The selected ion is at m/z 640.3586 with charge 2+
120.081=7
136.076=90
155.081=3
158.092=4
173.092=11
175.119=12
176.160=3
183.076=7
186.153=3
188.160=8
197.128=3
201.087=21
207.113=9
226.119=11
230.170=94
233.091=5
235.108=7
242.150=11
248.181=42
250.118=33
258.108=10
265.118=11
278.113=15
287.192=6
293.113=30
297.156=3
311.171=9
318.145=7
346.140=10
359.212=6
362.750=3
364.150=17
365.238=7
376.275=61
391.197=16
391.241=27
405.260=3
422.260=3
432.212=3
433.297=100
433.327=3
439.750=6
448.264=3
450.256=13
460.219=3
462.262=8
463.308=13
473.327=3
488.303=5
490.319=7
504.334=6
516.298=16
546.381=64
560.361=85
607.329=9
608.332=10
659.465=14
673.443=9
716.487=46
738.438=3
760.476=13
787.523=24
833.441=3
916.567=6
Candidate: EAYEAGLIGK(+229.16)
How sure: 0.99
Mods: a TMT 6/10/11-plex tag on K10 | Calculated monoisotopic mass: 1278.7023 Da | Mass error: +0.3 ppm | Matched intensity: 58% | Protein's organism: Homo sapiens | Precursor neutral mass: 1278.703 Da | Order not shown by the fragments: E1-A2
Ion assignments: 136.076 is immonium Y, 173.092 is a2, 183.076 is b2-H2O, 201.087 is b2, 207.113 is internal-AY-CO, 230.170 is intact tag, 235.108 is internal-AY, 242.150 is internal-AGL, 258.108 is internal-EAG, 265.118 is internal-YE-CO, 293.113 is internal-YE, 346.140 is b3-H2O, 364.150 is b3, 376.275 is y1, 433.297 is y2, 546.381 is y3, 659.465 is y4, 716.487 is y5, 787.523 is y6, 916.567 is y7

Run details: The sample was sourced from Homo sapiens. Enzyme used for proteolysis: trypsin. Instrument: Q Exactive, HCD.